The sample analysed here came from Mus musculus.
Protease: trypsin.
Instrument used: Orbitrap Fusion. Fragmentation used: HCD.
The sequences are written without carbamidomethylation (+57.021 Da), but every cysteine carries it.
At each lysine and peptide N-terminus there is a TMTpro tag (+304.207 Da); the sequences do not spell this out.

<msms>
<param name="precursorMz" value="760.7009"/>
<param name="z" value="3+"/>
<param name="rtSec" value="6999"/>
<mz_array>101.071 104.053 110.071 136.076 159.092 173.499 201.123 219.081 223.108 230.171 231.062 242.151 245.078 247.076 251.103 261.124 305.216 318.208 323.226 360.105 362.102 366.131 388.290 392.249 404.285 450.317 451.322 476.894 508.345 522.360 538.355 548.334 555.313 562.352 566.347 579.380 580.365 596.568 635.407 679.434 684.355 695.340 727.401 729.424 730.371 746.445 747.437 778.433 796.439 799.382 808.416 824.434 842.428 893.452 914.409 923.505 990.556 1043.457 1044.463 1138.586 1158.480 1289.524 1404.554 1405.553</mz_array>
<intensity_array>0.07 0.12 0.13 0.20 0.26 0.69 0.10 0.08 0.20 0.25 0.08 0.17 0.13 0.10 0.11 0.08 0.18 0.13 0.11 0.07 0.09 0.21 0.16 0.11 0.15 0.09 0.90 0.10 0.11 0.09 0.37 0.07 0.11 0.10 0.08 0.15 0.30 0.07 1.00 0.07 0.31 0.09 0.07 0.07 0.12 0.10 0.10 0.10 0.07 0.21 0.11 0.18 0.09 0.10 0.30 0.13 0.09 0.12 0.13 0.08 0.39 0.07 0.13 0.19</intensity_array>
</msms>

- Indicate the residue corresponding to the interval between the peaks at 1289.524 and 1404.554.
  The gap comes to 115.030. The residue that fits is aspartate (D), residue mass 115.027.

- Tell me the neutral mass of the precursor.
  2279.081 Da, calculated as (m/z − 1.00728) × 3.

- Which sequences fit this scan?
    SYEDDEDMDLQPSK: 0.99

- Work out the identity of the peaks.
  y3 635.407; y1 451.322; b7 1158.480; y2 538.355; b3 684.355; b5 914.409; b4 799.382; immonium Y 136.076; b9 iso1 1405.553; tag ion 305.216; internal LQ 242.151; y3++ 318.208; b6 iso1 1044.463; internal ED 245.078; b9 1404.554; b6 1043.457; immonium M 104.053; b1 392.249; b2 555.313; internal DM 247.076; y4-NH3 746.445; internal DMD 362.102; internal DD 231.062; internal DM-CO 219.081; immonium Q 101.071; b8 1289.524; internal EDD 360.105

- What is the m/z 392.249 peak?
  The ion b1 gives the peak at m/z 392.249; it corresponds to the first residue (S), charge 1+.

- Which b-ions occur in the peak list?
  b1, b2, b3, b4, b5, b6, b7, b8 and b9.